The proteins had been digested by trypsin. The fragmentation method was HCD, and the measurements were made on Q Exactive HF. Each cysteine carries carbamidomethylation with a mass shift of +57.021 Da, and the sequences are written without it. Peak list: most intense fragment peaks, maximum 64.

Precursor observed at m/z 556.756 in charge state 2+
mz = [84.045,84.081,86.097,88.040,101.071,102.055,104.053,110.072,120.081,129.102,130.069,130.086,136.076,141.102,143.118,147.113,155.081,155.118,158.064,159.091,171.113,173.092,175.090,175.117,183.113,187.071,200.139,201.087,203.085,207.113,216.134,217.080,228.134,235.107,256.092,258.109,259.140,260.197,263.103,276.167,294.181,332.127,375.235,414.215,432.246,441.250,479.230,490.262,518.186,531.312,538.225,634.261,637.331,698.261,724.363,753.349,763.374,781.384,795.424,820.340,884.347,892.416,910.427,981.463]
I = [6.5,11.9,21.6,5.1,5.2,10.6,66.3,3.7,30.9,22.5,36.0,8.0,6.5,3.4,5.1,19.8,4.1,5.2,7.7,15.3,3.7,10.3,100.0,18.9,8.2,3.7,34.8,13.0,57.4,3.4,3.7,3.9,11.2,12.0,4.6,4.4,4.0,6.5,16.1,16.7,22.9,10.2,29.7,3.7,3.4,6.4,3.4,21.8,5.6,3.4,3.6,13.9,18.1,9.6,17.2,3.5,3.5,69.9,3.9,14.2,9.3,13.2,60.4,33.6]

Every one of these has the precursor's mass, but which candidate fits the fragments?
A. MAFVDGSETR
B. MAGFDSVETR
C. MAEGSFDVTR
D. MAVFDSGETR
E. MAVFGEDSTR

Choice C, MAEGSFDVTR.

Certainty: 99%
Fragment matches: immonium E-H2O = 84.045, immonium D = 88.040, immonium E = 102.055, immonium M = 104.053, immonium F = 120.081, AE-CO internal = 173.092, a2 = 175.090, y1 = 175.117, EG internal = 187.071, AE internal = 201.087, b2 = 203.085, SF-CO internal = 207.113, SF internal = 235.107, AEG internal = 258.109, y2-NH3 = 259.140, FD internal = 263.103, y2 = 276.167, b3 = 332.127, y3 = 375.235, y4 = 490.262, y5 = 637.331, y6 = 724.363, y7-H2O = 763.374, y7 = 781.384, y8-H2O = 892.416, y8 = 910.427, y9 = 981.463